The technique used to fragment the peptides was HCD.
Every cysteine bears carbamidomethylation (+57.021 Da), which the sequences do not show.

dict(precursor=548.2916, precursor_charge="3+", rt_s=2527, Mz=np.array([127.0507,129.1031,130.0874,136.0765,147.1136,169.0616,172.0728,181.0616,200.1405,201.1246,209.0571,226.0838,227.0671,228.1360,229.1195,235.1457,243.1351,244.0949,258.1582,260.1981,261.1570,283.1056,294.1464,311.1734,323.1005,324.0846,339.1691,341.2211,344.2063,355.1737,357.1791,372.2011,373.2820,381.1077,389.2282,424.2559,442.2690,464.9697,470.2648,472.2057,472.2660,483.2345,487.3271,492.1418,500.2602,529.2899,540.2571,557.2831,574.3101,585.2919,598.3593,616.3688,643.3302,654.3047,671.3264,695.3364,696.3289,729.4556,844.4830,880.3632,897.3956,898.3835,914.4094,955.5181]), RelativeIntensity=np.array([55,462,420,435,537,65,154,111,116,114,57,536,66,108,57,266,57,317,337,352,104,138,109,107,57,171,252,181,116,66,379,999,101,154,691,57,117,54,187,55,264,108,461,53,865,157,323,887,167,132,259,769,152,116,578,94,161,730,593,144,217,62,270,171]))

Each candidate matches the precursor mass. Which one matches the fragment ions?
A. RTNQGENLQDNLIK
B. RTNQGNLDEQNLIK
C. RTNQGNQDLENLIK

Candidate C.

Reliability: 0.99
Peak labels: 147.1136 is y1 +K, 260.1981 is y2 +I, 373.2820 is y3 +L, 487.3271 is y4 +N, 616.3688 is y5 +E, 729.4556 is y6 +L, 844.4830 is y7 +D, 258.1582 is b2 +RT, 372.2011 is b3 +N, 500.2602 is b4 +Q, 557.2831 is b5 +G, 671.3264 is b6 +N, 914.4094 is b8 +QD, 129.1031 is y1-H2O, 130.0874 is y1-NH3, 598.3593 is y5-H2O, 955.5181 is y8-NH3, 355.1737 is b3-NH3, 483.2345 is b4-NH3, 540.2571 is b5-NH3, 654.3047 is b6-NH3, 344.2063 is a3, 472.2660 is a4, 529.2899 is a5, 643.3302 is a6, 172.0728 is int GN, 200.1405 is int NL-CO, 201.1246 is int DL-CO, 228.1360 is int NL, 229.1195 is int DL, 243.1351 is int LE, 244.0949 is int QD, 341.2211 is int NLI, 357.1791 is int QDL, 470.2648 is int LENL, 472.2057 is int DLEN